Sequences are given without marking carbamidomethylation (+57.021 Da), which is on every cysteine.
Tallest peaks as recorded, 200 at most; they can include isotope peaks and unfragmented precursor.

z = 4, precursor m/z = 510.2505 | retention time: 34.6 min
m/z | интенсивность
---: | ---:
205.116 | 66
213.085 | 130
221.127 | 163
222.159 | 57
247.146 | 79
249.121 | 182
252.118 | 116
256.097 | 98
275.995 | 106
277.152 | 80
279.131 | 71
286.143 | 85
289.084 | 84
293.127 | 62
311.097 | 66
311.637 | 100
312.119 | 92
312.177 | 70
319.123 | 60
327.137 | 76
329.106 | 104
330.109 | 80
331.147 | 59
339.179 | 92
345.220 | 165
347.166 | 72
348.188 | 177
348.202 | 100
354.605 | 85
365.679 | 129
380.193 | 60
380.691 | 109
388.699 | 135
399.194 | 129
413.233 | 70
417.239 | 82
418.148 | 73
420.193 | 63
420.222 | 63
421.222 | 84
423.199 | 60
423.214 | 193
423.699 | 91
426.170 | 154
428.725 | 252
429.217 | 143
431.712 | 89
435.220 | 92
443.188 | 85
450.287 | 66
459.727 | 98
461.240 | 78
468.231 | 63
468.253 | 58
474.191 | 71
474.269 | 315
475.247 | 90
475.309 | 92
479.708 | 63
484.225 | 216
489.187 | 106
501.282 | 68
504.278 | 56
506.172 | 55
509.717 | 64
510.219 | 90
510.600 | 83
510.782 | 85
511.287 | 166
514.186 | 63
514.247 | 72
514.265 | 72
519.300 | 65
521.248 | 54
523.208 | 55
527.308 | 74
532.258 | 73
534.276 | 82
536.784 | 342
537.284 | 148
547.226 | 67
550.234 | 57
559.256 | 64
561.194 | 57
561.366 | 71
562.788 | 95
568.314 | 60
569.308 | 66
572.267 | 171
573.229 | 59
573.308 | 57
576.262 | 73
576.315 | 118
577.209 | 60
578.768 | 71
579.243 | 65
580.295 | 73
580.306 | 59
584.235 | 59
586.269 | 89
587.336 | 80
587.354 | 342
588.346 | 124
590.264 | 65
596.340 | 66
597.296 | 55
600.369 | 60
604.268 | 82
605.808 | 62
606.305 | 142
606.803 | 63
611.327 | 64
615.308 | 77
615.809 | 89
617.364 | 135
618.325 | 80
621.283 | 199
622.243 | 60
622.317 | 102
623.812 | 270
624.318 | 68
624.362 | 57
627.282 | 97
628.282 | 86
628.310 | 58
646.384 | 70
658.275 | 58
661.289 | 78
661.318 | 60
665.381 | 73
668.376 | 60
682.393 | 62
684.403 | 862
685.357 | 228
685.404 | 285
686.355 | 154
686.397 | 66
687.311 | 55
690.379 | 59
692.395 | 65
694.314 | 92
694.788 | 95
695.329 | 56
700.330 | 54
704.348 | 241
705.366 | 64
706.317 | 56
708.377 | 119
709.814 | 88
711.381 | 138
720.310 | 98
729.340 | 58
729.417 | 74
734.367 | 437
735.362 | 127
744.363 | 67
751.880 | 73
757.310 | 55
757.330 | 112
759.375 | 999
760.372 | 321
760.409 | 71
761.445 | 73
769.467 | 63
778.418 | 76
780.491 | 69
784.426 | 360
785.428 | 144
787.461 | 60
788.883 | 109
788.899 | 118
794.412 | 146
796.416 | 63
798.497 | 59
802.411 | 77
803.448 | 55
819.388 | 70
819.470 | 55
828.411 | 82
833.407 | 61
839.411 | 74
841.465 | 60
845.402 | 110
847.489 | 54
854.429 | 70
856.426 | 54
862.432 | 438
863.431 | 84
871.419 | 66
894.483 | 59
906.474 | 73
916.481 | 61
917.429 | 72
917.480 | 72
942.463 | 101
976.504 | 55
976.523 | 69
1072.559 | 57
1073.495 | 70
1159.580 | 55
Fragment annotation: y7 = 862.43, y6 = 734.37, y9^2 = 536.78, y11^2 = 623.81, y4 = 484.23, y5 = 621.28, b2 = 249.12, b3 = 348.19, a2 = 221.13, y9^2 13C = 537.28, y15^2 = 788.90, y7-NH3 = 845.40, y7^2 = 431.71, y11-NH3^2 13C = 615.81, y7 13C = 863.43, y5-NH3 = 604.27, y11-NH3^2 = 615.31, y10^2 = 580.30, y14-NH3^2 = 751.88, y3 = 347.17, y11^2 13C = 624.32, y7-NH3^2 = 423.20, y9 = 1072.56, y17^3 = 597.30, y10 = 1159.58
Suggested sequence: TFVNGSSVSSPIQLHHGDR - confident, 99%
Formula: C87H136N28O29
Monoisotopic mass: 2037.0028 Da
Mass error: -14.7 ppm
Share of listed intensity explained: 18%
Bonds covered: 11 of 18
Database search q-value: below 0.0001
Protein: Kinesin-like protein KIF13B (KIF13B, Q9NQT8)
Protein's organism: Homo sapiens
Stretches of unproven order: T1-F2, G5-V8, P11-I12, G17-R19

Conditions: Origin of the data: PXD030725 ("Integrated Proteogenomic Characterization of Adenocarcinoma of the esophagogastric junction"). Sample species: Homo sapiens. Proteomic and phosphoproteomic profiling of esophagogastric junction adenocarcinoma tumors and paired normal adjacent tissues from patients. The design supports tumor versus normal adjacent tissue comparisons and comparison of proteomic subtypes among tumors. Experimental condition: material: esophagogastric junction tissue. Protease used: trypsin. Analysis was carried out on autoflex.